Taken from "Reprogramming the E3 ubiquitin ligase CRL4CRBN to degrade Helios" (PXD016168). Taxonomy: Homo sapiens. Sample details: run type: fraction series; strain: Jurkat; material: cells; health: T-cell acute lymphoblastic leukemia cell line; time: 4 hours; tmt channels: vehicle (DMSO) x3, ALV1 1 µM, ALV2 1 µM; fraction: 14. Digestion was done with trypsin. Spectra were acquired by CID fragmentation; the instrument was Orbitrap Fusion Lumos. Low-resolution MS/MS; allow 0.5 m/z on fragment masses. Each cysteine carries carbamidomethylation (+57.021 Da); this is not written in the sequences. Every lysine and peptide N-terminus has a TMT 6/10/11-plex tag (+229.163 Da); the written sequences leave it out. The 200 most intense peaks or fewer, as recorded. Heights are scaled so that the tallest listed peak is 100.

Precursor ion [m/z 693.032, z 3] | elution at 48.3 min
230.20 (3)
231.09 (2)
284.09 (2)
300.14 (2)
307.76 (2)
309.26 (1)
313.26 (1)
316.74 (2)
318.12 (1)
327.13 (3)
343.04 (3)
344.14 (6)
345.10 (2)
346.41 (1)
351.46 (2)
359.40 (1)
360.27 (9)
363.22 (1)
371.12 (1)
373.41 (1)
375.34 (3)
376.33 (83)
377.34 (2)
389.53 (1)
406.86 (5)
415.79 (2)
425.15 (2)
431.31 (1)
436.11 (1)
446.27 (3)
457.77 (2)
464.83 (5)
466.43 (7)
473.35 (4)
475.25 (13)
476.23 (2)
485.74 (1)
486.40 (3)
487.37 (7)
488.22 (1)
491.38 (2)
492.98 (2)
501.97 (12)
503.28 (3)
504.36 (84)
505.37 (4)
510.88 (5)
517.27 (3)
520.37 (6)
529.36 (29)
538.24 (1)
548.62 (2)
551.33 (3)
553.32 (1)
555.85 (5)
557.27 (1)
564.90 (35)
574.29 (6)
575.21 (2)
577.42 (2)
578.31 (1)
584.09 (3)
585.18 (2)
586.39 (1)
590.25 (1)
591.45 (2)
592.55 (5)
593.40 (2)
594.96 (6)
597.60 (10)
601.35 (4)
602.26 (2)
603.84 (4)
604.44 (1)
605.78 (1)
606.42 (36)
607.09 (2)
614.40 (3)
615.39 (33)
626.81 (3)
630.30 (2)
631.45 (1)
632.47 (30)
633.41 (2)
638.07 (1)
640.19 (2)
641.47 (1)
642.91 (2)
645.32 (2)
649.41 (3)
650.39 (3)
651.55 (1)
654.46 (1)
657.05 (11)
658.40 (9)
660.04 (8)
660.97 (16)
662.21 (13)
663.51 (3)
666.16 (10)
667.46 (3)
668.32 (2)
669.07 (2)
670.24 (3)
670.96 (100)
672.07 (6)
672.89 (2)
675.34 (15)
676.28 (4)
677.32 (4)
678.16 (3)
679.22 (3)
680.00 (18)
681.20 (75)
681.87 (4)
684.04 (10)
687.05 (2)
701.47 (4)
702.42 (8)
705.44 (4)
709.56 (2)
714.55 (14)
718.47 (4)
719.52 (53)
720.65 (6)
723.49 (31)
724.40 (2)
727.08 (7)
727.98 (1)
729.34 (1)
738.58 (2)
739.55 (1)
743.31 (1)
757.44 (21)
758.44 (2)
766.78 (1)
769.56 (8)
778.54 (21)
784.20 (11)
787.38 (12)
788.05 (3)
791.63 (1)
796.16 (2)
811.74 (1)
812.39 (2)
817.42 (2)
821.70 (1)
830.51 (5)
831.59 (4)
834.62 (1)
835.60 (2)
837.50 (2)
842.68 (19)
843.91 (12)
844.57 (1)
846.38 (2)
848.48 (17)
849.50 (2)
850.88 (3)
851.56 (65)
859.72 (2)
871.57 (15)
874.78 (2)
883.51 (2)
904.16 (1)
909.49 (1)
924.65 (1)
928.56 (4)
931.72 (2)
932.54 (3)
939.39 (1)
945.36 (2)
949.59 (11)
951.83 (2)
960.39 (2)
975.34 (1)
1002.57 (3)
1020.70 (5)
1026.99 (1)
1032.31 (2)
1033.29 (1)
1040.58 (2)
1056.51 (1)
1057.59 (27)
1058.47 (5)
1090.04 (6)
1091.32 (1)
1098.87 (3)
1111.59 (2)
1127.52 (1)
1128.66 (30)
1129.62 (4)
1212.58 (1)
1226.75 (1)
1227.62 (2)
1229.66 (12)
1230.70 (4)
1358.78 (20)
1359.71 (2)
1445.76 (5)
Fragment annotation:
360.27 y4 2+
376.33 y1
377.34 y1 M+1
464.83 b7 2+
475.25 y6 2+
486.40 y2-H2O
487.37 y2-NH3
488.22 y2-NH3 M+1
501.97 y7-H2O 2+
504.36 y2
505.37 y2 M+1
510.88 y7 2+
529.36 b3 or b8 2+
564.90 b9 2+
603.84 y9 2+
606.42 b10-H2O 2+
614.40 y3-H2O
615.39 b10 2+
632.47 y3
633.41 y3 M+1
658.40 b4
660.97 y10 2+
670.96 b11-H2O 2+
680.00 b11 2+
702.42 y4-NH3
714.55 b12-H2O 2+
719.52 y4
720.65 y4 M+1
723.49 b12 2+
757.44 b5
758.44 b5 M+1
778.54 b13-H2O 2+
787.38 b13 2+
842.68 b14-H2O 2+
848.48 y5
849.50 y5 M+1
851.56 b14 2+
871.57 b6
928.56 b7
932.54 y6-NH3
949.59 y6
1020.70 y7
1057.59 b8
1058.47 b8 M+1
1128.66 b9
1129.62 b9 M+1
1229.66 b10
1230.70 b10 M+1
1358.78 b11
1359.71 b11 M+1
1445.76 b12
Putative peptide: LGEEVNGEATESQQK (secure, 99%)
PTMs: only the fixed ones
Explained intensity: 66%
Bonds covered: 11 of 14
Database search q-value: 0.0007
Residues whose order the peaks leave open: L1-E4